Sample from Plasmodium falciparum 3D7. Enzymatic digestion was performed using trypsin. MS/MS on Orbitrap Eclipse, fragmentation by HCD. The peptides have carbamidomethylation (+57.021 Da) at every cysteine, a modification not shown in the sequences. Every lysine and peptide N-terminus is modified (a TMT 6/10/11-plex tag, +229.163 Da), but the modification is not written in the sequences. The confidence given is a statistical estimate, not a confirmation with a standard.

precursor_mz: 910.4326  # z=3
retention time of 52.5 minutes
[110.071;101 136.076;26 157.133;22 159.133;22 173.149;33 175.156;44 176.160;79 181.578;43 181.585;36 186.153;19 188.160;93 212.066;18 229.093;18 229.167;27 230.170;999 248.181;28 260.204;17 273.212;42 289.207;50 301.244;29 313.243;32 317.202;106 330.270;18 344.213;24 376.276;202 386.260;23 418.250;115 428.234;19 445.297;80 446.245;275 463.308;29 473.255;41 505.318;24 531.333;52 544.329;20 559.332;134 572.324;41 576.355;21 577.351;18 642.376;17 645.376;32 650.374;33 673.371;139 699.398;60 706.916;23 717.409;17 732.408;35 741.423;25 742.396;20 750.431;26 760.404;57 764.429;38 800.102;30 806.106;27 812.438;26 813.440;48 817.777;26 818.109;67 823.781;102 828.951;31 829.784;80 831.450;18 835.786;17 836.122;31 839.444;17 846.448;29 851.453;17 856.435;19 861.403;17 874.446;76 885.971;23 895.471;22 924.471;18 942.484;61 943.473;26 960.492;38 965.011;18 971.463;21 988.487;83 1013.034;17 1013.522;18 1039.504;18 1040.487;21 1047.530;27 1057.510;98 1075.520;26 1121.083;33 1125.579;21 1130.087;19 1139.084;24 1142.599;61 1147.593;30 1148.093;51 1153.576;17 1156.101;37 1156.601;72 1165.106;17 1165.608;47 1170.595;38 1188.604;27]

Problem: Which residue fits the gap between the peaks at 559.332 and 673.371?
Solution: Subtraction gives 114.039, which matches the residue mass of asparagine (N) (114.043).

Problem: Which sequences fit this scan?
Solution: SELNSNNS(+79.97)IKENGM(+15.99)NS(+79.97)K
Assignment confidence: 99%
Also possible: nothing close

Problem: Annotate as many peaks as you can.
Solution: 230.170 cleaved tag | 446.245 b2 | 376.276 y1 | 673.371 b4 | 559.332 b3 | 418.250 a2 | 317.202 b1 | 1057.510 b8-98 | 988.487 b7 | 445.297 y2-98 | 874.446 b6 | 760.404 b5 | 531.333 a3 | 289.207 a1 | 764.429 b10-98^2 | 960.492 a7 | 1170.595 b9-98 | 732.408 a5 | 645.376 a4 | 828.951 b11-98^2 | 846.448 a6 | 885.971 b12-98^2 | 971.463 b7-17 | 742.396 b5-18 | 856.435 b6-18 | 428.234 b2-18